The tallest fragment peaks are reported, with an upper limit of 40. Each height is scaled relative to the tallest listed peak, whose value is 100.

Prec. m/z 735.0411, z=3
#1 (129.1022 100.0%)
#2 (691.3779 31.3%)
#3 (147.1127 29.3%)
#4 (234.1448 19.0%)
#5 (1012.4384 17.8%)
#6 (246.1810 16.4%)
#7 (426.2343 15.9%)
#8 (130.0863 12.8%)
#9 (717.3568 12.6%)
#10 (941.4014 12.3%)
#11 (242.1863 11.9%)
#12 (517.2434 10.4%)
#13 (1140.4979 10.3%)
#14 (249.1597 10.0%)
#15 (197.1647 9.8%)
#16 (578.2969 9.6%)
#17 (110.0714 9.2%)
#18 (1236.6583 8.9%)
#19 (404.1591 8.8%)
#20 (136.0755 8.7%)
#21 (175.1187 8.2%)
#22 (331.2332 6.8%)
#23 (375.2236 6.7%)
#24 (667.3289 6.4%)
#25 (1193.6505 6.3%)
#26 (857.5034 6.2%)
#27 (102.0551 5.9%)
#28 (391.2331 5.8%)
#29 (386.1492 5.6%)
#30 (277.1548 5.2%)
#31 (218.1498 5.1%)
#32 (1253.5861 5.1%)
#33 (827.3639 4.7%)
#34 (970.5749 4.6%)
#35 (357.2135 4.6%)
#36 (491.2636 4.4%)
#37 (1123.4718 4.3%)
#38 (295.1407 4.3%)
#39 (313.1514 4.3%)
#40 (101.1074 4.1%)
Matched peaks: 101.1074 = imm(K), 102.0551 = imm(E), 110.0714 = imm(H), 129.1022 = y1-H2O, 130.0863 = y1-NH3, 136.0755 = imm(Y), 147.1127 = y1, 246.1810 = y2, 357.2135 = y3-H2O, 375.2236 = y3, 426.2343 = b4-NH3, 667.3289 = y5, 827.3639 = y6, 941.4014 = y7, 1012.4384 = y8, 1123.4718 = y9-NH3, 1140.4979 = y9, 1253.5861 = y10
Putative IDs:
1. (carb)-KLTGIKHELQANC(cam)YEEVK - 0.98
PTMs: carbamylation on the N-terminus and carbamidomethylation on C13; Molecular formula: C95H155N27O31S; Calculated monoisotopic mass: 2202.1103 Da; Error: -4.0 ppm; Cleavages seen: 9 of 17; Taxon: Homo sapiens; Observed mass: 2202.101 Da; Order not shown by the fragments: K1-E8, Y14-E15

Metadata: Biological source: Homo sapiens. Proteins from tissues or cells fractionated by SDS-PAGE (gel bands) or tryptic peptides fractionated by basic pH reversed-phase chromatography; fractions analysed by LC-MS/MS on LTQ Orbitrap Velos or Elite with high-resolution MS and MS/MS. Sample conditions: clinical group: histologically normal; time: adult; material: monocytes; extract: basic reversed-phase peptide fractionation; method: basic reversed-phase fractionation, LTQ Orbitrap Velos; fraction: 02. Proteolysis: trypsin. Fragmentation | HCD.